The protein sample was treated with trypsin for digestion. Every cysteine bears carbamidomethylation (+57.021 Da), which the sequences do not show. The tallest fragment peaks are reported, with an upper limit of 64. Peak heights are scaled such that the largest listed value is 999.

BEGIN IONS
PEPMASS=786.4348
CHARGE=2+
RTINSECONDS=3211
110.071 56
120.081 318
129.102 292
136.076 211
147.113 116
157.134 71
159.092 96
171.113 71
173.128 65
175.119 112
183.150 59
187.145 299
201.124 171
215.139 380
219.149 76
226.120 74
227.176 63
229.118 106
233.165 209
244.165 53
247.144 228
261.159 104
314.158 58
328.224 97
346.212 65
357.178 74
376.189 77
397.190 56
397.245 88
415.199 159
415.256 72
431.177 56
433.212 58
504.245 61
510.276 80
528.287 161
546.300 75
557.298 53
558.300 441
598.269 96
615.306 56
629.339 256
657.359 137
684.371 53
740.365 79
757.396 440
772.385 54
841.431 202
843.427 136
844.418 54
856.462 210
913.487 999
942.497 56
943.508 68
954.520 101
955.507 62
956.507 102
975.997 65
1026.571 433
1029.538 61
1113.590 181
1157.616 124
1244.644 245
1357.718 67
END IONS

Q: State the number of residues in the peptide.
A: A total of 15 residues.

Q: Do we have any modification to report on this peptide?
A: Modifications to report: none.

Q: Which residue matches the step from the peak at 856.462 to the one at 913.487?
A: For a gap of 57.025, the match is glycine (G), with residue mass 57.021.

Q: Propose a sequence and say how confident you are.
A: {"TLLSMIGVQAPANTR": "firm, 99%"}

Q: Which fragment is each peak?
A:
175.119: y1
558.300: y5
629.339: y6
757.396: y7
856.462: y8
913.487: y9
1026.571: y10
1157.616: y11
1244.644: y12
1357.718: y13
215.139: b2
328.224: b3
415.256: b4
546.300: b5
740.365: y7-17
397.245: b4-18
528.287: b5-18
187.145: a2
171.113: internal-IG
173.128: internal-LS-28
201.124: internal-LS
227.176: internal-LL